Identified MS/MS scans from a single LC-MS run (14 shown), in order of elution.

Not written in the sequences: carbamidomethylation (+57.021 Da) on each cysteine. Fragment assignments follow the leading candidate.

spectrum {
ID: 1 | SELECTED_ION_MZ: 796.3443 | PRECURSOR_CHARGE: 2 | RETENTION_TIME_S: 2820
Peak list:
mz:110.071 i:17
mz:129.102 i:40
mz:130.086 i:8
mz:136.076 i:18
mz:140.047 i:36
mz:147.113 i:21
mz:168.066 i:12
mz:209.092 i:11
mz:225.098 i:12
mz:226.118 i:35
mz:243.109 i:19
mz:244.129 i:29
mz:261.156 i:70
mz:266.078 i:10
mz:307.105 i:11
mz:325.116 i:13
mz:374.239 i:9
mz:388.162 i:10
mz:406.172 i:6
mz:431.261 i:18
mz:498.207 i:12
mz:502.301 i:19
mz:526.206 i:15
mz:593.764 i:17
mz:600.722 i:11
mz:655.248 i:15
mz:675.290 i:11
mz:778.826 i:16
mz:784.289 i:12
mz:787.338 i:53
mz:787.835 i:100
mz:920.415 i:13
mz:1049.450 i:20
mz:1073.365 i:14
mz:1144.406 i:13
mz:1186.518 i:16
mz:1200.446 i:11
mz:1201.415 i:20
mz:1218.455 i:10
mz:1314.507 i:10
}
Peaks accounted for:
787.835 parent-NH3^2
261.156 y2
787.338 parent-H2O^2
129.102 y1-H2O
244.129 y2-NH3
147.113 y1
1201.415 b10-NH3
1049.450 y9
243.109 b2
502.301 y5
136.076 imm Y
431.261 y4
593.764 y10^2
110.071 imm H
1186.518 y10
526.206 b4-NH3
655.248 b5-NH3
1073.365 b8-NH3
920.415 y8
1144.406 b9-NH3
225.098 b2-H2O
784.289 b6-NH3
600.722 b10-H2O^2
675.290 y11^2
1200.446 b10-H2O
1314.507 b11-NH3
1218.455 b10
388.162 b3-H2O
374.239 y3
130.086 y1-NH3
406.172 b3
Assignment: QNYHEECEAGINK (confident, 99%)
PTMs: only the fixed ones; Backbone bonds with an ion: 9 of 12; Stretches of unproven order: Q1-N2, E6-E8

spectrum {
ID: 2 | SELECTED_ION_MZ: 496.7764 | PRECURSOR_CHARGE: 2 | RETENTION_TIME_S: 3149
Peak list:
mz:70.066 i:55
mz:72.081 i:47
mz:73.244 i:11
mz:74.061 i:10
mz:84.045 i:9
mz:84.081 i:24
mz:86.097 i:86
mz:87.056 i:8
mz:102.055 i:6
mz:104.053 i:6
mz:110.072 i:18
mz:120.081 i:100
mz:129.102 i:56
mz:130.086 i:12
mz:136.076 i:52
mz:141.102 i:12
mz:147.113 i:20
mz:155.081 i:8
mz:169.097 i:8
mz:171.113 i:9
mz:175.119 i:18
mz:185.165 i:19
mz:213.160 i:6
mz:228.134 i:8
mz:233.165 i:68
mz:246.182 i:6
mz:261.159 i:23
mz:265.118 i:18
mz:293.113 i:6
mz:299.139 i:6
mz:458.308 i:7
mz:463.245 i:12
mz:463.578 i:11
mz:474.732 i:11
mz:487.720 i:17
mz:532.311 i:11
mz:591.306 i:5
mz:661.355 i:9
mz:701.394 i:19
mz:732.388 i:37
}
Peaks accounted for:
120.081 imm F
86.097 imm L/I
233.165 a2
129.102 y1-H2O
72.081 imm V
732.388 y7
84.081 imm K-NH3
261.159 b2
147.113 y1
130.086 y1-NH3
532.311 y5
74.061 imm T
661.355 y6
84.045 imm E-H2O
228.134 internal-QV
102.055 imm E
246.182 y2
Assignment: FLAETGQVK (confident, 99%)
PTMs: none; Backbone bonds with an ion: 5 of 8; Species: Nematostella vectensis; Stretches of unproven order: F1-L2, T5-Q7

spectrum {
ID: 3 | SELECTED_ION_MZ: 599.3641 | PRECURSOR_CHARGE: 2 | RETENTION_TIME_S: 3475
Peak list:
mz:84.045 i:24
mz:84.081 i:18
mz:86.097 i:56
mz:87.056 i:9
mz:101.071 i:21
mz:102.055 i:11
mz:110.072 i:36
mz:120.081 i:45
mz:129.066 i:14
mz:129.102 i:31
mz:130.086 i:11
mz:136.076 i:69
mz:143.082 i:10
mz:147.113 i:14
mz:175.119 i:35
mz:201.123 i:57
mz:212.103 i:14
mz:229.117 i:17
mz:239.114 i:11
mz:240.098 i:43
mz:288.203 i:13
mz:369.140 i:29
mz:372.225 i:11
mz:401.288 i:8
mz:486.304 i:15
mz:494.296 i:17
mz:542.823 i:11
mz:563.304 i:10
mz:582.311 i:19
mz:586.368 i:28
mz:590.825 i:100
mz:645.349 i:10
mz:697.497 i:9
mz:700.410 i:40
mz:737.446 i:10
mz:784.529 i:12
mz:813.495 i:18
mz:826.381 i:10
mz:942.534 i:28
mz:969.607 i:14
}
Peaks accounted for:
201.123 a2
86.097 imm L/I
129.102 y1-H2O
84.045 imm Q-NH3
101.071 imm Q
84.081 imm K-NH3
229.117 b2
147.113 y1
969.607 y9
784.529 y7
130.086 y1-NH3
697.497 y6
Assignment: DIGQSPVLLKK (probable, 90%)
PTMs: none; Backbone bonds with an ion: 4 of 10; Stretches of unproven order: D1-I2, G3-Q4, P6-K10
Probably co-isolated: QQELNGQILR/2 at m/z 599.83, with y1 175.119, y2 288.203, y3 401.288, y5 586.368, y6 700.410, y7 813.495, y8 942.534

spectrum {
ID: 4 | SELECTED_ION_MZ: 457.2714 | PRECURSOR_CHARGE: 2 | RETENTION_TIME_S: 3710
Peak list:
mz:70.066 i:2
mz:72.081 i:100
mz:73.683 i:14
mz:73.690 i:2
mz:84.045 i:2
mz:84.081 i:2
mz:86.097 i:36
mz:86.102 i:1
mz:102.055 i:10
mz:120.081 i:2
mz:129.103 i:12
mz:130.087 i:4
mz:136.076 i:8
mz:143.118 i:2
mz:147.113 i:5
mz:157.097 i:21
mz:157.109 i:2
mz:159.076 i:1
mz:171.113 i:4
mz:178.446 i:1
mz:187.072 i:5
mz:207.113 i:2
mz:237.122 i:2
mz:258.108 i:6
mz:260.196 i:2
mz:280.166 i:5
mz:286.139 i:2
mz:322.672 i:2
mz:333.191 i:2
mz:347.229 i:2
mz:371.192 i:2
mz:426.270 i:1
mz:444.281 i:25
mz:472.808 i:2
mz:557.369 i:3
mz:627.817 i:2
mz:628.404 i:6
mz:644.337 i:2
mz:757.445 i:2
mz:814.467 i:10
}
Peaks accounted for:
72.081 imm V
86.097 imm L/I
444.281 y4
157.097 b2
129.103 a2
102.055 imm E
814.467 y8
258.108 internal-GEA
628.404 y6
147.113 y1
187.072 internal-GE
130.087 y1-NH3
557.369 y5
84.045 imm E-H2O
757.445 y7
347.229 y3
70.066 imm P
260.196 y2
84.081 imm K-NH3
286.139 b3
371.192 internal-GEAL
426.270 y4-H2O
159.076 internal-GE-CO
Assignment: VGEALPSIK (confident, 99%)
PTMs: none; Backbone bonds with an ion: 8 of 8; Species: Nematostella vectensis; Stretches of unproven order: none

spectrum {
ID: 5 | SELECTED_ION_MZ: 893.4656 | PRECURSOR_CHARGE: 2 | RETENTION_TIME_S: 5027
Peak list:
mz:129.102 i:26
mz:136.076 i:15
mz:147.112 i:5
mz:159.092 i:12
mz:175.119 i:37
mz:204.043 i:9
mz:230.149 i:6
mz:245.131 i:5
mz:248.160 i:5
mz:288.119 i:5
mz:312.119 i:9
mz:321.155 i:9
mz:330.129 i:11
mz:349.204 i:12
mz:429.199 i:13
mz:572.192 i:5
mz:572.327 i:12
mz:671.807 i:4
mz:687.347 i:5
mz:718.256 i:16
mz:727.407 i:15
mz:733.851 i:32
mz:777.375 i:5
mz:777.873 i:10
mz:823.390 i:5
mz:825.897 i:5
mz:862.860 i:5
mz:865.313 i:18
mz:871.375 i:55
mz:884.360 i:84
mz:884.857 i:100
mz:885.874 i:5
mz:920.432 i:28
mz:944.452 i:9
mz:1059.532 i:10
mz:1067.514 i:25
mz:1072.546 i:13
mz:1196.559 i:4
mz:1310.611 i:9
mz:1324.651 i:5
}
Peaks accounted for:
175.119 y1
1072.546 y8
429.199 b4
572.327 y4
330.129 b3
944.452 y7
312.119 b3-H2O
687.347 y5
1196.559 b11-H2O
Assignment: (ac)-ASEVATLKEQDHFLR (probable, 90%)
PTMs: acetylation on the N-terminus; Backbone bonds with an ion: 7 of 14; Species: Nematostella vectensis; Stretches of unproven order: A1-E3, A5-L7, E9-Q10, H12-L14

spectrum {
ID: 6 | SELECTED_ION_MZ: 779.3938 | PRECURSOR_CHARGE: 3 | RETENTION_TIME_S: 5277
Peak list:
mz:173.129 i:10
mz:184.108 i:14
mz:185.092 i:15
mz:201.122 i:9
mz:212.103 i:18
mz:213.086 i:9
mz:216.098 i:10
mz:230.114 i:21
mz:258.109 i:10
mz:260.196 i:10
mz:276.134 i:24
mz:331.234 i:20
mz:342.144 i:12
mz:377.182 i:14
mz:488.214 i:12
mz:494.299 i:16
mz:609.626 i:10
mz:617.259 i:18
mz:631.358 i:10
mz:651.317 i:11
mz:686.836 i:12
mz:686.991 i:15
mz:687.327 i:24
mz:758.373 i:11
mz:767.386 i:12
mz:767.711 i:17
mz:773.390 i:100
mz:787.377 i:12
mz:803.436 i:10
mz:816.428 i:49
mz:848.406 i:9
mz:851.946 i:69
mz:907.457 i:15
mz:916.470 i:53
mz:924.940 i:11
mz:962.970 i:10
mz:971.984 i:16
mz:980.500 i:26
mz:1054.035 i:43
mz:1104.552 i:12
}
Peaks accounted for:
773.390 parent-H2O^3
851.946 y15^2
916.470 y16^2
816.428 y14^2
1054.035 y18^2
980.500 y17^2
276.134 internal-FQ
230.114 b2
331.234 y3
212.103 b2-H2O
617.259 b5-NH3
494.299 y4
971.984 y17-NH3^2
907.457 y16-H2O^2
377.182 b3
488.214 b4-NH3
1104.552 y19^2
758.373 b13-H2O^2
258.109 internal-QE
631.358 y5
260.196 y2
803.436 y7
213.086 b2-NH3
Assignment: QTFQEAAPFRDLETAHYALK (confident, 99%)
PTMs: none; Backbone bonds with an ion: 11 of 19; Species: Nematostella vectensis; Stretches of unproven order: A7-E13, T14-A15, L19-K20

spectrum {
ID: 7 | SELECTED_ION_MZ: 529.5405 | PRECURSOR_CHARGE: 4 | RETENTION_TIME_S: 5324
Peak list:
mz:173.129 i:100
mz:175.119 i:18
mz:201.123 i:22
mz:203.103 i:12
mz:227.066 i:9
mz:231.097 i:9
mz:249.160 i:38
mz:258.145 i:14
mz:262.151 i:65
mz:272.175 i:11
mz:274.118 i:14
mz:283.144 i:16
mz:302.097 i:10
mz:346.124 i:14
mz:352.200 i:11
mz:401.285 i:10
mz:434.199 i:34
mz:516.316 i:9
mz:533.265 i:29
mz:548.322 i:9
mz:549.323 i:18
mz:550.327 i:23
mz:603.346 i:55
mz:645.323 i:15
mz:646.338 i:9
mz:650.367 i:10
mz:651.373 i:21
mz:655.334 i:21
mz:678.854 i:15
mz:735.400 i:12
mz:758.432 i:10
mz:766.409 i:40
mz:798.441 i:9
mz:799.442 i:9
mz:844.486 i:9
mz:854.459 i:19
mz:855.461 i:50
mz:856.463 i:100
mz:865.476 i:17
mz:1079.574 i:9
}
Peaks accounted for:
262.151 y2
434.199 y4
533.265 y5
175.119 y1
678.854 b12^2
735.400 b13^2
352.200 b3
Assignment: LTHLAFNPDHPILIVGDSR (probable, 90%)
PTMs: none; Backbone bonds with an ion: 7 of 18; Species: Nematostella vectensis; Stretches of unproven order: L1-H3, L4-I12, G16-D17

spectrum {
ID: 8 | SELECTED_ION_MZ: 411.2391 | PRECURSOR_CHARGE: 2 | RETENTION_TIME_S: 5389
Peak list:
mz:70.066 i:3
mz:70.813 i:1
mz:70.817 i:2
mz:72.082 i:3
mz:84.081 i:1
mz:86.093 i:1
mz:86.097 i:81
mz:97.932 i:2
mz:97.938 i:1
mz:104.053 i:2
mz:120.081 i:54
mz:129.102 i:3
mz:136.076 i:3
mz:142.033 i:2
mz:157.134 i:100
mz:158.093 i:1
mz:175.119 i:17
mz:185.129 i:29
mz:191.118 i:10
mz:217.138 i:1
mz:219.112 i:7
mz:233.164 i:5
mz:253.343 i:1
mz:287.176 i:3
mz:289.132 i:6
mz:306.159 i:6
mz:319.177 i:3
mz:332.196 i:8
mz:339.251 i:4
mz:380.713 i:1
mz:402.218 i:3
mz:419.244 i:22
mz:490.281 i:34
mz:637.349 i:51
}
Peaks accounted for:
157.134 a2
86.097 imm L/I
120.081 imm F
637.349 y5
490.281 y4
185.129 b2
419.244 y3
175.119 y1
191.118 internal-FA-CO
332.196 b3
219.112 internal-FA
289.132 y2-NH3
306.159 y2
319.177 y5^2
402.218 y3-NH3
104.053 imm M
158.093 y1-NH3
Assignment: ALFALMR (confident, 99%)
PTMs: none; Backbone bonds with an ion: 5 of 6; Species: Nematostella vectensis; Stretches of unproven order: A1-L2

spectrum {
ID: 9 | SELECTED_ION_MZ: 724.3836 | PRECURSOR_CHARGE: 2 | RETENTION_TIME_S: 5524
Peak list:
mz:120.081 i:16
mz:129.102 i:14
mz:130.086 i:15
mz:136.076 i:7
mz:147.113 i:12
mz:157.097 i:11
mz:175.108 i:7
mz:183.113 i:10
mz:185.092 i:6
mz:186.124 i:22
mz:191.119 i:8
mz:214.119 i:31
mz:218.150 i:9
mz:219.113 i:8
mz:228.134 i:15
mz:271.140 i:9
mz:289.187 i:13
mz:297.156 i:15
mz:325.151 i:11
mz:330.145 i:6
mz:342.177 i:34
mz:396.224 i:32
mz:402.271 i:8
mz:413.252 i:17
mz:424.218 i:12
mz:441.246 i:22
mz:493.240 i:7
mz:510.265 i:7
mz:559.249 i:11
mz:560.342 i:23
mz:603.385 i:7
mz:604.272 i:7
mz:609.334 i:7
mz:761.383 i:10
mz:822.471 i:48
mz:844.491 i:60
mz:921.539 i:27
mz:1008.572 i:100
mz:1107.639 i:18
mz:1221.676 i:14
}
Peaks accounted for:
844.491 y8
120.081 imm F
130.086 y1-NH3
129.102 y1-H2O
147.113 y1
219.113 b2
191.119 a2
604.272 b6
603.385 y5
Assignment: FAGDNVPGSPFLVK (probable, 90%)
PTMs: none; Backbone bonds with an ion: 4 of 13; Species: Nematostella vectensis; Stretches of unproven order: F1-A2, G3-V6, P7-S9, P10-V13

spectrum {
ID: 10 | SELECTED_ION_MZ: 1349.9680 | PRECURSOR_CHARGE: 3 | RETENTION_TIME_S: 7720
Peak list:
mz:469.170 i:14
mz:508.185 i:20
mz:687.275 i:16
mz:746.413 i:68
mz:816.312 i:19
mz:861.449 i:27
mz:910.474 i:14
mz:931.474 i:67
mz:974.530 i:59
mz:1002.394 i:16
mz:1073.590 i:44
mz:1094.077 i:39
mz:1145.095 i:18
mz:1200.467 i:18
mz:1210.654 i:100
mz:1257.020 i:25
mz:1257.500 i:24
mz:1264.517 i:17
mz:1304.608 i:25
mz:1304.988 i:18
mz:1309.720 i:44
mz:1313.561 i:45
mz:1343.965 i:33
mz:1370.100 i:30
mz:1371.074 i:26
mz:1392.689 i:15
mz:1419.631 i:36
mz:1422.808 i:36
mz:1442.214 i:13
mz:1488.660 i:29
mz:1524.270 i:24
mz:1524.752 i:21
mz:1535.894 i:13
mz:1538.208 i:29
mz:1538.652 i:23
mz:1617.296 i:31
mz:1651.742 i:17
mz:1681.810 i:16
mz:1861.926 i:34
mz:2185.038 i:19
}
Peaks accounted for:
1210.654 y11
746.413 y7
974.530 y9
1313.561 b21^2
1073.590 y10
1309.720 y12
1419.631 b23^2
1422.808 y13
1343.965 parent-H2O^3
1370.100 b22^2
861.449 y8
1257.020 b20^2
816.312 b7
1200.467 b19^2
1264.517 b10
1651.742 b27^2
687.275 b6
1002.394 b8
1392.689 y24^2
469.170 b4
1442.214 y25^2
1535.894 y14
Assignment: HSEDAFEWYVNNMHHEEDELILVHVLDSAAIQTR (probable, 90%)
PTMs: none; Backbone bonds with an ion: 15 of 33; Species: Nematostella vectensis; Stretches of unproven order: H1-D4, A5-F6, N11-E19, S28-R34

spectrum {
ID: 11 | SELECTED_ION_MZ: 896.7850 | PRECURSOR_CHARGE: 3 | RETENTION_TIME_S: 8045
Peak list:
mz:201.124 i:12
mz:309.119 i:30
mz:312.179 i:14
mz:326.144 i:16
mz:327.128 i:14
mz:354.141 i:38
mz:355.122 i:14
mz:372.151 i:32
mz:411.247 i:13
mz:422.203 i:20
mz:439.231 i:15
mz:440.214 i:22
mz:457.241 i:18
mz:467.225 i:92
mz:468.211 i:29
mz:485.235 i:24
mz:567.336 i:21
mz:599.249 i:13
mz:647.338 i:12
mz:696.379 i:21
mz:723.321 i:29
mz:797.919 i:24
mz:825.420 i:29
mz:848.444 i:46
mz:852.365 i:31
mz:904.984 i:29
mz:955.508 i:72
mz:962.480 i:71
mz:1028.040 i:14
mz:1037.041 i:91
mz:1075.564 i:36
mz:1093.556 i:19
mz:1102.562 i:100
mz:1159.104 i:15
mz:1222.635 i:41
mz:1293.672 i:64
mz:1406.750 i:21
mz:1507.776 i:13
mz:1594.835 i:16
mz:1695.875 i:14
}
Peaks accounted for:
1102.562 y19^2
467.225 b5-H2O
1037.041 y18^2
955.508 y17^2
962.480 y8
1293.672 y11
848.444 y15^2
1222.635 y10
354.141 b4-H2O
1075.564 y9
372.151 b4
468.211 b5-NH3
904.984 y16^2
825.420 y7
485.235 b5
797.919 y14^2
696.379 y6
567.336 y5
1406.750 y12
1093.556 y19-H2O^2
457.241 a5
1594.835 y14
1159.104 y20^2
1695.875 y15
355.122 b4-NH3
1028.040 y18-H2O^2
312.179 y2
411.247 y3
599.249 b6-NH3
647.338 y11^2
Assignment: EAGNIMYTLTSTIAFLHEEGVVHR (confident, 99%)
PTMs: none; Backbone bonds with an ion: 17 of 23; Species: Nematostella vectensis; Stretches of unproven order: E1-N4, S11-T12, G20-V21, H23-R24

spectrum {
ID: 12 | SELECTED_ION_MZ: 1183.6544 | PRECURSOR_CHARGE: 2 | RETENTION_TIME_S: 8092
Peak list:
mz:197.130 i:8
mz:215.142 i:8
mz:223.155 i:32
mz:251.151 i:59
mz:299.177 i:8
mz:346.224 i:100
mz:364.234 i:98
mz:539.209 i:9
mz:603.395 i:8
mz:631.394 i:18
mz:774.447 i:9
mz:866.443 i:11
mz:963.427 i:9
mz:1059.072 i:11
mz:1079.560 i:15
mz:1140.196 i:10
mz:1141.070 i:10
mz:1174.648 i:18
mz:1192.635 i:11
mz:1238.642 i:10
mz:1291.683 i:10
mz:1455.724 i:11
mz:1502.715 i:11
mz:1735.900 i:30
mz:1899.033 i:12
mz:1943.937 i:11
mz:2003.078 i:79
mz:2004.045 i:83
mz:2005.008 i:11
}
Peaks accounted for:
346.224 b3-H2O
364.234 b3
2003.078 y20
251.151 b2
223.155 a2
1735.900 y17
631.394 b6
1174.648 b12
1079.560 y10
866.443 y7
1192.635 y11
1291.683 y12
603.395 a6
Assignment: HIIPAVASTNAVIAAACALEVFK (probable, 90%)
PTMs: only the fixed ones; Backbone bonds with an ion: 7 of 22; Species: Nematostella vectensis; Stretches of unproven order: H1-I2, P4-V6, A7-A11, C17-K23

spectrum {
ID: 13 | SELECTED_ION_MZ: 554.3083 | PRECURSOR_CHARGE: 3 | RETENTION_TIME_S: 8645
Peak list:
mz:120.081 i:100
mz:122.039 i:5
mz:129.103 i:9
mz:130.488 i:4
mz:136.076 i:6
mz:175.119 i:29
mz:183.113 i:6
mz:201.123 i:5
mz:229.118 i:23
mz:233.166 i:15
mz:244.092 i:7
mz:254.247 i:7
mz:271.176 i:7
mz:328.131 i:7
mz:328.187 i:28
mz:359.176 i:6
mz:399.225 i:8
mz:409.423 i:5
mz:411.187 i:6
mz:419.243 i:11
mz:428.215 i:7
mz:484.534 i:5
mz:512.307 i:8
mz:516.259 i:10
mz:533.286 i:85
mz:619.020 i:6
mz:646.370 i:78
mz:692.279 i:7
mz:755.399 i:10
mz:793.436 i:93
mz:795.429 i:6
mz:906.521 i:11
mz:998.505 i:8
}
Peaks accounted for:
120.081 imm F
793.436 y6
533.286 y4
646.370 y5
175.119 y1
328.187 b3
229.118 b2
906.521 y7
419.243 y3
516.259 y4-NH3
755.399 b7
512.307 b5
399.225 internal-DVLA
428.215 internal-LANE
244.092 internal-NE
271.176 y2-NH3
359.176 internal-INM
201.123 a2
Assignment: LDVLANELFINMLR (confident, 99%)
PTMs: none; Backbone bonds with an ion: 9 of 13; Species: Nematostella vectensis; Stretches of unproven order: L1-D2, L4-A5, N6-E7, M12-L13

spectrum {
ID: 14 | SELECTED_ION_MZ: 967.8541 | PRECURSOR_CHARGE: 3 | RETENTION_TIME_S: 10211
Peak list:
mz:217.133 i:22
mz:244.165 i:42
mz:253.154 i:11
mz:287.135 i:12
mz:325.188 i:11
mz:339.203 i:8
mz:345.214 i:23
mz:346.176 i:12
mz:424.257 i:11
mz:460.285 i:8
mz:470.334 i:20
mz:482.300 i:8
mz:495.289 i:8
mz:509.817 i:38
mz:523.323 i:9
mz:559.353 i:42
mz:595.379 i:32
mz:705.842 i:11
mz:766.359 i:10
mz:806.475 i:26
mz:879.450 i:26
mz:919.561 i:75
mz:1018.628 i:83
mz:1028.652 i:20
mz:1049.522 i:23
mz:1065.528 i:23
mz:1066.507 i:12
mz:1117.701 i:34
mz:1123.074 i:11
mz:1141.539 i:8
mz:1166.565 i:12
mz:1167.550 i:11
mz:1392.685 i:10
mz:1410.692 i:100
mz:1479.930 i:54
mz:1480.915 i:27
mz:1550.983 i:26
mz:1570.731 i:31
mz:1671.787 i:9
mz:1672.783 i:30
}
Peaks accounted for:
1410.692 y11
1018.628 b11
919.561 b10
244.165 y2
1117.701 b12
595.379 b6
1570.731 y12
879.450 y7
806.475 b9
1065.528 y8
345.214 y3
1166.565 y9
346.176 internal-PFT
325.188 internal-VAPG
705.842 y11^2
424.257 internal-PGGIV
766.359 y6
1392.685 y11-H2O
523.323 internal-PGGIVV
1671.787 y13
482.300 internal-PTLVA
Assignment: LPTLVAPGGIVVLTCPFTWLEEYTPK (confident, 99%)
PTMs: only the fixed ones; Backbone bonds with an ion: 14 of 25; Species: Nematostella vectensis; Stretches of unproven order: L1-A6, P7-G9, P16-F17, E21-Y23, P25-K26

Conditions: The sample material stems from Nematostella vectensis. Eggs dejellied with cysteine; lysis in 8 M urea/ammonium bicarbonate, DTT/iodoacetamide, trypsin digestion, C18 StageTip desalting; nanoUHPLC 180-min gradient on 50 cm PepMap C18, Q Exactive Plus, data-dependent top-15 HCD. Enzyme: trypsin. Peptide fragmentation: HCD.